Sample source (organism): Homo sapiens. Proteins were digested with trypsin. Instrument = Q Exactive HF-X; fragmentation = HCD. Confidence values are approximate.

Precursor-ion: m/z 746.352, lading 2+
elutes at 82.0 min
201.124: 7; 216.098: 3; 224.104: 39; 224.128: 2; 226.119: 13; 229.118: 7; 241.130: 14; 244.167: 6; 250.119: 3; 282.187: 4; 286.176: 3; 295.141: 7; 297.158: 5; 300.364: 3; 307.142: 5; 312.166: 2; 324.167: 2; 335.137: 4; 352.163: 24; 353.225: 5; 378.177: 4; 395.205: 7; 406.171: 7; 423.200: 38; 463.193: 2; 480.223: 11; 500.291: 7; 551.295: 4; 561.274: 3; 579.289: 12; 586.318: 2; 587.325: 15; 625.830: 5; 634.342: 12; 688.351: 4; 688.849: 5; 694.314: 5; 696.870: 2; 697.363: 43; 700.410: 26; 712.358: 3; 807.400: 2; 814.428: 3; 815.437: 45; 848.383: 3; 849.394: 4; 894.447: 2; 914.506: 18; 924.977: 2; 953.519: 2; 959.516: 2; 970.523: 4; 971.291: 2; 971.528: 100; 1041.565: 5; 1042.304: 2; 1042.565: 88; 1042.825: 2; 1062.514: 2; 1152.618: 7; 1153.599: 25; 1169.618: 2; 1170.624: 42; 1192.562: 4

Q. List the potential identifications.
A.
1) GS[Phospho]PQAGVDLSFATR[Label:13C(6)]: 99%

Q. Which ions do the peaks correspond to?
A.
mz,ion
971.528,y9
1042.565,y10
815.437,y7
697.363,p-98(2+)
1170.624,y11
224.104,b3-98
423.200,b5-98
700.410,y6
1153.599,y11-17
352.163,b4-98
914.506,y8
587.325,y5
226.119,int PQ
579.289,b7-98
634.342,y12(2+)
480.223,b6-98
500.291,y4
201.124,int LS
229.118,int DL
1152.618,y11-18
694.314,b8-98
625.830,y12-17(2+)
353.225,y3
297.158,int PQA
282.187,y2
807.400,b9-98
953.519,y9-18

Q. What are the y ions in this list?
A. y2, y3, y4, y5, y6, y7, y8, y9, y10, y11 and y12.

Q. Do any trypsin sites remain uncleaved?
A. There are none.